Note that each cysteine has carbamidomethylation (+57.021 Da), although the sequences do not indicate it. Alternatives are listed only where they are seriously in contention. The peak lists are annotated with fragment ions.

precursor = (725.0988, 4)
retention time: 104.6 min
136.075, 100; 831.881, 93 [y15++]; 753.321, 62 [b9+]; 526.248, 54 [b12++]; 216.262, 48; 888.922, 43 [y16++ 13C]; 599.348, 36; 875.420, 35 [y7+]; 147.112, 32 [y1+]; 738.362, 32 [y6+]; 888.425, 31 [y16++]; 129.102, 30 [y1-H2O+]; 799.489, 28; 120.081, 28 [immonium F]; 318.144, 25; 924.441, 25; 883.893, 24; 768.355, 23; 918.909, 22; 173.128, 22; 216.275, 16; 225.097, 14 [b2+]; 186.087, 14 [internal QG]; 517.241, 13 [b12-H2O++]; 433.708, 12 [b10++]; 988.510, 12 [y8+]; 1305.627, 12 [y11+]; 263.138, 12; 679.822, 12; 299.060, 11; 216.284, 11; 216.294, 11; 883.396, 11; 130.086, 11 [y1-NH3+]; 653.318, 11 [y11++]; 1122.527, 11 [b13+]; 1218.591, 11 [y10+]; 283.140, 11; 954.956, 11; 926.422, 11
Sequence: SHSGAAQGGINAALGANDSTELHEFDTVK
Match probability: 0.90
Modified residues: none
Mass error: +2.5 ppm
Share of listed intensity explained: 54%
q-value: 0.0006

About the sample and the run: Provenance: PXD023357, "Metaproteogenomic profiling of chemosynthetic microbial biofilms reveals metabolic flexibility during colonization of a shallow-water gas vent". Sample conditions: organism: microbial mat metagenome (Epsilon- and Gammaproteobacteria); material: filamentous microbial biofilm; setting: shallow-water marine gas vent, about 3 m depth; extract: total protein, Laemmli buffer and urea, in-gel trypsin digest; method: label-free nanoLC-MS/MS, C18, Q Exactive HF, data-dependent acquisition. The digestion used trypsin.